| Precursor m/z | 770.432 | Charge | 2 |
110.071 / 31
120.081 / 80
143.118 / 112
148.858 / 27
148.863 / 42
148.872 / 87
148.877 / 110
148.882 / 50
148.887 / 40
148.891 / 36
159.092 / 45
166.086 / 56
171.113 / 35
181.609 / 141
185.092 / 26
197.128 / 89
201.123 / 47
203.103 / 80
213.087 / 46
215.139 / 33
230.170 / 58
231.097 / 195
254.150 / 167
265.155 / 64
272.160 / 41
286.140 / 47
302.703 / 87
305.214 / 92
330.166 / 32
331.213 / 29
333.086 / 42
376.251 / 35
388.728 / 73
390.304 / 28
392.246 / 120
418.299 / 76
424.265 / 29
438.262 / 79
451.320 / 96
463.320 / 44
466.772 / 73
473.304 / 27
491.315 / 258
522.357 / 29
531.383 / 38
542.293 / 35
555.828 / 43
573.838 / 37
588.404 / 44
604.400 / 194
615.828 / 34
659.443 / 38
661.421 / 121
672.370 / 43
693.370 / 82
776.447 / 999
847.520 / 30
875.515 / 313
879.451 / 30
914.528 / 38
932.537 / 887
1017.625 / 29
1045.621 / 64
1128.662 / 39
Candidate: [TMTpro]-SVLGDVGITEVF
Confidence: 99%
PTMs: a TMTpro tag on the N-terminus; Calculated mass: 1538.8517 Da; Backbone bonds with an ion: 10 of 11; Precursor neutral mass: 1538.849 Da; Peptide ends: one end was not made by the enzyme; Residues the ladder does not order: T9-E10
Peak labels: 120.081 F immonium, 143.118 LG-CO internal, 166.086 y1+, 171.113 LG internal, 197.128 IT-H2O internal, 203.103 TE-CO internal, 213.087 TE-H2O internal, 215.139 IT internal, 231.097 TE internal, 254.150 GIT-H2O internal, 265.155 y2+, 272.160 GIT internal, 286.140 LGD internal, 305.214 whole tag, 330.166 TEV internal, 392.246 b1+, 463.320 a2+, 473.304 b2-H2O+, 491.315 b2+, 604.400 b3+, 661.421 b4+, 776.447 b5+, 847.520 a6+, 875.515 b6+, 879.451 y8+, 914.528 b7-H2O+, 932.537 b7+, 1017.625 a8+, 1045.621 b8+, 1128.662 b9-H2O+

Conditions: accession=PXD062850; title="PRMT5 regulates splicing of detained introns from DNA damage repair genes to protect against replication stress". The sample derives from Homo sapiens. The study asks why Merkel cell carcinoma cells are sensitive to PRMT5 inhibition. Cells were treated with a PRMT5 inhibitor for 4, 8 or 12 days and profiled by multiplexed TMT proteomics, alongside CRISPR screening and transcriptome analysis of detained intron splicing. Experimental condition: material: Merkel cell carcinoma cells. The enzyme used for digestion was trypsin. The instrument in this experiment was Orbitrap Eclipse; ions were fragmented by HCD.